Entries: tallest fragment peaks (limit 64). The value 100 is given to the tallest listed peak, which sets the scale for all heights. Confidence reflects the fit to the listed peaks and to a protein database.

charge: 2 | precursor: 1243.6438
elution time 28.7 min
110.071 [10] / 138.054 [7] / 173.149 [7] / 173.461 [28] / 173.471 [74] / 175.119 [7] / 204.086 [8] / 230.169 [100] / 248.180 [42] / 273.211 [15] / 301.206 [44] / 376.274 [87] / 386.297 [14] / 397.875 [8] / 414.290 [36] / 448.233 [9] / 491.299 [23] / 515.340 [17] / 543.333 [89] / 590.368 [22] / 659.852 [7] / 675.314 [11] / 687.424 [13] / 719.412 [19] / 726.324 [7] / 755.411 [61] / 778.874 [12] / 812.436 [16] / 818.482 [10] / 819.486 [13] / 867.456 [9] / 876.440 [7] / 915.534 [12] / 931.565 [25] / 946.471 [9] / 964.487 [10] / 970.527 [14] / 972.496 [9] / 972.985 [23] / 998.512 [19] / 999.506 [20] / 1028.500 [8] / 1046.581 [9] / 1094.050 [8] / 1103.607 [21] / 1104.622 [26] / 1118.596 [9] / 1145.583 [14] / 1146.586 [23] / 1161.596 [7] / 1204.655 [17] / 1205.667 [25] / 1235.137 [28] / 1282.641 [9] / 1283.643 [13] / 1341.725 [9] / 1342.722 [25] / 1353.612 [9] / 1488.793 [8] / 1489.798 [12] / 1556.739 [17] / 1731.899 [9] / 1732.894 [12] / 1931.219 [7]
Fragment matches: 110.071 imm. H | 230.169 whole tag | 273.211 a1 | 301.206 b1 | 376.274 y1 | 386.297 a2 | 414.290 b2 | 491.299 y2 | 515.340 a3 | 543.333 b3 | 590.368 y3 | 719.412 y4 | 755.411 b5 | 812.436 b6 | 818.482 y5 | 931.565 y6 | 972.496 y15 2+ | 998.512 b7 | 999.506 b7 isotope | 1028.500 y16-NH3 2+ | 1046.581 y7 | 1103.607 y8 | 1145.583 b8 | 1204.655 y9 | 1235.137 parent-NH3 2+ | 1282.641 b9 | 1283.643 b9 isotope | 1341.725 y10 | 1488.793 y11 | 1489.798 y11 isotope | 1731.899 y13 | 1732.894 y13 isotope
Likeliest peptide: (tmt)-AIEPDGWFHTGDIVEVDK(tmt)
Confidence: 0.99
Elemental formula: C108[13C]8H174N24[15N]2O34
Calculated mass: 2485.2895 Da
Precursor error: -6.6 ppm
Precursor neutral mass: 2485.273 Da
Order taken from the database: P4-D5

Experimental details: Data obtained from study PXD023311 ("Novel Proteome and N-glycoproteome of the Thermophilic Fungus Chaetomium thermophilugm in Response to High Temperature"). The sample is from Thermochaetoides thermophila. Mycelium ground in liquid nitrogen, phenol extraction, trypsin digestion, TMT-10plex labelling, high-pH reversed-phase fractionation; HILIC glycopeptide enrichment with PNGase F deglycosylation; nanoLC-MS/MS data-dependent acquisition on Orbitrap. Protease used: trypsin. Acquisition details: instrument Q Exactive Plus, fragmentation HCD.